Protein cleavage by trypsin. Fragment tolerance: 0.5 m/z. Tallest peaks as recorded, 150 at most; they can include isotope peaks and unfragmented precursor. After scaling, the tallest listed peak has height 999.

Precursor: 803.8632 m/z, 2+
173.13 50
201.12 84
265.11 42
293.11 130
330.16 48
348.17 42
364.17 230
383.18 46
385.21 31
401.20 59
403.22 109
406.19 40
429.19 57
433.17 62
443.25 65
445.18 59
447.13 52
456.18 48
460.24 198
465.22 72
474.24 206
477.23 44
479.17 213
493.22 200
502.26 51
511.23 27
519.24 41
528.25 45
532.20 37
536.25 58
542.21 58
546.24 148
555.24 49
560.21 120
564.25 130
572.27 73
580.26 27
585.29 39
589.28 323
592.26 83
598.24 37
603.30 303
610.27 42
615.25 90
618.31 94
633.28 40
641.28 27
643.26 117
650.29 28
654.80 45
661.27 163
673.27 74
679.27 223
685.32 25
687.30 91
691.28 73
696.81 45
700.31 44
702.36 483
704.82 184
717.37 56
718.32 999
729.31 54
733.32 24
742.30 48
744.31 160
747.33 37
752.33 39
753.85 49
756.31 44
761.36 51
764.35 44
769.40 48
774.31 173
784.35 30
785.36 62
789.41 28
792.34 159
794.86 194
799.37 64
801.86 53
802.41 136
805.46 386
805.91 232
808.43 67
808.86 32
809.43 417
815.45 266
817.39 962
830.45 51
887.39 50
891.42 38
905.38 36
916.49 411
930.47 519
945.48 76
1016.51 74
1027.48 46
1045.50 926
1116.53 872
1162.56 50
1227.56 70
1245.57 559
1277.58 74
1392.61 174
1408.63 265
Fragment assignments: 330.16 (b3), 385.21 (y2-18), 403.22 (y2), 443.25 (y3-17), 445.18 (b4), 460.24 (y3), 532.20 (a5), 542.21 (b5-18), 560.21 (b5), 572.27 (y4-17), 589.28 (y4), 673.27 (b6-18), 685.32 (y5-17), 691.28 (b6), 696.81 (y11(2+)), 702.36 (y5), 747.33 (y12(2+)), 764.35 (a7), 774.31 (b7-18), 792.34 (b7), 794.86 (p-18(2+)), 815.45 (y6), 887.39 (b8-18), 905.38 (b8), 916.49 (y7), 1162.56 (y9), 1277.58 (y10), 1392.61 (y11)
Interpretation: LTDDDMTIIEGK[Succinyl]R [90%]
PTMs: succinylation on K12; Formula: C66H111N17O27S; Calculated mass: 1605.7556 Da; Precursor mass error: -27.2 ppm; Backbone bonds with an ion: 11 of 12; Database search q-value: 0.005; Precursor neutral mass: 1605.712 Da; Order not shown by the fragments: K12-R13